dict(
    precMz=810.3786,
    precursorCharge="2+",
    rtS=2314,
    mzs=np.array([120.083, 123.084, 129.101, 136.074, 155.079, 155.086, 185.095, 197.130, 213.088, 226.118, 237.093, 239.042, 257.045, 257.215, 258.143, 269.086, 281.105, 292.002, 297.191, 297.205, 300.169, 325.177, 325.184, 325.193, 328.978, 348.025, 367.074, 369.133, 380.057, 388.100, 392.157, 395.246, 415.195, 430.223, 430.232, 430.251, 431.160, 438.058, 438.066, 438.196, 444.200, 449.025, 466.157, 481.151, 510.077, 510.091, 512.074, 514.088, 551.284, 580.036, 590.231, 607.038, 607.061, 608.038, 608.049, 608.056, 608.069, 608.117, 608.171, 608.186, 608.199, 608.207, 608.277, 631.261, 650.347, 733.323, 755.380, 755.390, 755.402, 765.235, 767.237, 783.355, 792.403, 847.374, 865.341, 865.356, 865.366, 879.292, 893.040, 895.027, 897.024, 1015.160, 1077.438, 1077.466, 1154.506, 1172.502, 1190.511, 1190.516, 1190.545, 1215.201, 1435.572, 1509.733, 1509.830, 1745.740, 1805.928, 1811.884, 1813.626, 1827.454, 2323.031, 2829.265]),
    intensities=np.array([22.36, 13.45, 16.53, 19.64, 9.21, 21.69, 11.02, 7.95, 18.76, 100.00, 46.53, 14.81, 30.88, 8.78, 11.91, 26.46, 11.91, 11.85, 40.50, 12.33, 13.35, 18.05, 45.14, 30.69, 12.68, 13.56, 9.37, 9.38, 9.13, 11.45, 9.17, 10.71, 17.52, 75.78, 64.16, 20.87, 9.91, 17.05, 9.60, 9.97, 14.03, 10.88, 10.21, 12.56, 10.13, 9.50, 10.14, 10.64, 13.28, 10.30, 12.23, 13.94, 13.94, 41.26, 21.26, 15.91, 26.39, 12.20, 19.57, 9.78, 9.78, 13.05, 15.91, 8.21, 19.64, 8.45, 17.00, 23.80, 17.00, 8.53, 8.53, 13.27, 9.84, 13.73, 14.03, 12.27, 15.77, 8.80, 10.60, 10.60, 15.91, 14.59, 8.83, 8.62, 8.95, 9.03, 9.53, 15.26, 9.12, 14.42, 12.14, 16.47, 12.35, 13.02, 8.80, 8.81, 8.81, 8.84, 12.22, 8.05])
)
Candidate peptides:
1. LWDESSFPDIPGAVS (0.90)
Modifications: none | Monoisotopic mass: 1618.7515 Da | From protein: Amino acid transporter heavy chain SLC3A2 (SLC3A2, P08195) | Neutral mass: 1618.743 Da
Ions assigned: 430.232 is y5, 755.390 is y8, 300.169 is b2, 415.195 is b3, 631.261 is b5, 865.366 is b7, 1077.466 is b9, 1190.545 is b10, 258.143 is y3-H2O, 847.374 is b7-H2O, 120.083 is imm. F

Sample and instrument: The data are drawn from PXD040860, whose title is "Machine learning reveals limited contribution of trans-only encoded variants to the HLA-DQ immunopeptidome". The specimen is from Homo sapiens. Experimental condition: run type: fraction series; strain: IHW09084; material: HLA-homozygous B lymphoblastoid cells; medium: RPMI with 15% fetal bovine serum and sodium pyruvate; extract: HLA-DQ-bound peptides (SPVL3 antibody affinity eluate); fraction: RP-HPLC fraction 24. Undigested sample; no protease applied. The mass spectrometer used for acquisition was TripleTOF 5600.